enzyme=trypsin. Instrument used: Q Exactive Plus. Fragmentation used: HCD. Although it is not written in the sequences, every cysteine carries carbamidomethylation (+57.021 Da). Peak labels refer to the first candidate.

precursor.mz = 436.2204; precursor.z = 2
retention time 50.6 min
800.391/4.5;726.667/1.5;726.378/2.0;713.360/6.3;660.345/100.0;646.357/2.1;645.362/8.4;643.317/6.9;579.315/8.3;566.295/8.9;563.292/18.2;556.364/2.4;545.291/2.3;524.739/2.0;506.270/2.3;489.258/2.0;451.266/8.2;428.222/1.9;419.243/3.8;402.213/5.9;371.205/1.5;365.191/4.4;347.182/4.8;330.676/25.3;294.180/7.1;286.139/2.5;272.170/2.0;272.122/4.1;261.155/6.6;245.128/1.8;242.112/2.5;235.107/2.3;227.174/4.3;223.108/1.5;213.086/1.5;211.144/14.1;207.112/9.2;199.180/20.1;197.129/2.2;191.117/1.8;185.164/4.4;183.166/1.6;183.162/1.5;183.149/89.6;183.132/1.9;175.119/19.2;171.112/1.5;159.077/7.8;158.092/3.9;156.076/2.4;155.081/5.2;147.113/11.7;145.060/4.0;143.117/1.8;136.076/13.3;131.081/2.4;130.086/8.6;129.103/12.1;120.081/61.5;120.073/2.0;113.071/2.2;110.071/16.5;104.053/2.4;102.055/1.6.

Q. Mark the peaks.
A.
imm F	120.081
a2	131.081
imm Y	136.076
y1-NH3	158.092
b2	159.077
y1	175.119
y3	451.266
y4	566.295
y5	713.360
y6	800.391

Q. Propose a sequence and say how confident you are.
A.
1. ASFDYLR (99%)

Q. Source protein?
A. Sesquipedalian-1 (PHETA1, Q8N4B1), residues 111 to 117.